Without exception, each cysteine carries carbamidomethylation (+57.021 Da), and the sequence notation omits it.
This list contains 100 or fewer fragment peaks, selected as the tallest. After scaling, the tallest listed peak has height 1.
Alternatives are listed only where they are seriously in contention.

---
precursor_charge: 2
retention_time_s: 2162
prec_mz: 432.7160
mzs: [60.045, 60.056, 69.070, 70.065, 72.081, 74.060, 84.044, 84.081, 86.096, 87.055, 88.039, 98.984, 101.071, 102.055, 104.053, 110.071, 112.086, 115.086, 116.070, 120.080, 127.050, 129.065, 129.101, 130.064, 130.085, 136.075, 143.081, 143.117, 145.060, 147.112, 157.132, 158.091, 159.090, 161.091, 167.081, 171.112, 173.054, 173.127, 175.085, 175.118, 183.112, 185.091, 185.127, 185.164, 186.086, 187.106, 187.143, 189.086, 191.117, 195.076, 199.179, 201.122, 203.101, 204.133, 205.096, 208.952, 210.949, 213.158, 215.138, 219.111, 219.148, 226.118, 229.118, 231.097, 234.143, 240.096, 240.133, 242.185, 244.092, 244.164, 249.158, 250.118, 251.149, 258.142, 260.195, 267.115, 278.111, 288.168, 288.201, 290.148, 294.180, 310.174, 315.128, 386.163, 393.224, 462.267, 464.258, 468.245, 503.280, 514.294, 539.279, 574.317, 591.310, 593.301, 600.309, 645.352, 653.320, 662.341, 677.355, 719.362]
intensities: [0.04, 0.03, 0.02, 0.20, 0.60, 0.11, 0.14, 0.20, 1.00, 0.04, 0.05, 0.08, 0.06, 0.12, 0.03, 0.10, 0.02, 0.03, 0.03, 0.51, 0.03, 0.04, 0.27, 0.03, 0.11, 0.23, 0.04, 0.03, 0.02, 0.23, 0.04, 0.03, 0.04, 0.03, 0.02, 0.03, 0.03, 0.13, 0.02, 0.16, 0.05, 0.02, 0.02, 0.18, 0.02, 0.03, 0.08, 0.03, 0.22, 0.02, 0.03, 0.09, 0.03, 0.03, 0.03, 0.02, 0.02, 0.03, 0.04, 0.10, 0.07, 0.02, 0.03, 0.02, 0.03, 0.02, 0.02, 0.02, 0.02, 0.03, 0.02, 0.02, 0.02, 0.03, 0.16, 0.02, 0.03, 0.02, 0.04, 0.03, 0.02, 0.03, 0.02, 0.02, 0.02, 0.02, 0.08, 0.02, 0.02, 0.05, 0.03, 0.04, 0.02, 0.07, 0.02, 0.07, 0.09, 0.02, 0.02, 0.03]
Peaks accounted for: y1 at 175.118, y3 at 393.224, y4 at 464.258, y5 at 593.301, b2 at 173.054, y1-NH3 at 158.091, a2 at 145.060, int(AFA) at 290.148, imm(V) at 72.081, imm(E-H2O) at 84.044, imm(D) at 88.039, imm(E) at 102.055, imm(R-NH3) at 112.086, imm(F) at 120.080
Plausible peptides:
1. GDVEAFAR: probable, 95%
Modifications: none
Elemental formula: C37H57N11O13
Calculated mass: 863.4137 Da
Precursor mass error: +4.3 ppm
Matched intensity: 25%
Protein match: ADRM1 26S proteasome ubiquitin receptor (ADRM1, A0A671Z1G5)
Position in protein: 384-391
Measured neutral mass: 863.417 Da

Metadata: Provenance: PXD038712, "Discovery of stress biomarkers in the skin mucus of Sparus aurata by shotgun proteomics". Source species: Sparus aurata. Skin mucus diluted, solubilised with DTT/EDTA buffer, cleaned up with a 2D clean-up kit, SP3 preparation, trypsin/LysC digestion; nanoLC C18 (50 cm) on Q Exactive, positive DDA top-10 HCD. Sample conditions: material: skin mucus; treatment: repeated net-handling. Digestion enzyme: trypsin. The mass spectrometer was Q Exactive.